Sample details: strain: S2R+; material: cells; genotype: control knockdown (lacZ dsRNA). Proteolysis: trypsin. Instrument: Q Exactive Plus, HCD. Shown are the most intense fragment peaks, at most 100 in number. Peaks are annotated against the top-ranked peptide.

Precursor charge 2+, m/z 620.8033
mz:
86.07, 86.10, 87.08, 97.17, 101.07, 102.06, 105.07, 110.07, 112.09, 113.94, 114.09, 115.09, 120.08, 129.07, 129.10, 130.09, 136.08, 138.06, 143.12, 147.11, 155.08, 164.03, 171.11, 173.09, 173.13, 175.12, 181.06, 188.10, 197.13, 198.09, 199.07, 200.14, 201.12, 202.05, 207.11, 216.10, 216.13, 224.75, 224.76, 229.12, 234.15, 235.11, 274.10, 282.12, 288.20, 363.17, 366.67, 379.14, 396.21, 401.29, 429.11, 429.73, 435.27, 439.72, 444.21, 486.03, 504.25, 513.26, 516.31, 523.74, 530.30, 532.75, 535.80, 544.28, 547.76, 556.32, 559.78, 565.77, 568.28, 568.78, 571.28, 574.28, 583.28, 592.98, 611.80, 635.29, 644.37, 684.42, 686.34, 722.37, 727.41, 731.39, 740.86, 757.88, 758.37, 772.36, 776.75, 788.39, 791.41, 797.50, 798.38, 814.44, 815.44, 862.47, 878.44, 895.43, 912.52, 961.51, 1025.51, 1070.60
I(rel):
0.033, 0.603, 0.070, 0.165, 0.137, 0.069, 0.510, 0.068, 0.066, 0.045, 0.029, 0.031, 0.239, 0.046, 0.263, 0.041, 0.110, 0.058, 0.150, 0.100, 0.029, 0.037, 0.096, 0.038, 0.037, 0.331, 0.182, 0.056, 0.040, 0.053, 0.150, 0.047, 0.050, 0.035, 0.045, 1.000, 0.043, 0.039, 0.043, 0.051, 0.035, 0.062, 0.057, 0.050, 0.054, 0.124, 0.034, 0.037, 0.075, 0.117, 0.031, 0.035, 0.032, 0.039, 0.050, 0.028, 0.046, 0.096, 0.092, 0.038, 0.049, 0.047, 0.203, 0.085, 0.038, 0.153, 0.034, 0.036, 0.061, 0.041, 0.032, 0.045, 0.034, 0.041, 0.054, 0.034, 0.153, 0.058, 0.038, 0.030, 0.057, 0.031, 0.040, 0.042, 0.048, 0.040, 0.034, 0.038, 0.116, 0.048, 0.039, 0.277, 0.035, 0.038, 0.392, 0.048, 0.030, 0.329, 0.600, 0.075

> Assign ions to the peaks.
y1 175.12; y2 288.20; y3 401.29; y4 516.31; y5 644.37; y6 791.41; y6(2+) 396.21; y7 878.44; y7(2+) 439.72; y8 1025.51; y8(2+) 513.26; b2 216.10; b3 363.17; y6-64 727.41; y7-64 814.44; y8-64 961.51; y8-18(2+) 504.25; y9-18(2+) 568.28; y9-17(2+) 568.78; b2-18 198.09; b2-17 199.07; a2 188.10; precursor-18(2+) 611.80; int(DL-28) 201.12; int(FS-28) 207.11; int(DL) 229.12; int(FS) 235.11; imm L/I 86.10; imm Q 101.07; imm R-17 112.09; imm F 120.08

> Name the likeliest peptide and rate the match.
SQFSM[Oxidation]QDLLR (prob. 0.99)

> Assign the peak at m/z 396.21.
That peak, m/z 396.21, is y6(2+): the last 6 residues (MQDLLR), charge 2+.

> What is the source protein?
Restin homolog (CLIP-190, Q9VJE5), residues 365 to 374.

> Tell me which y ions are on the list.
y1, y2, y3, y4, y5, y6, y7 and y8.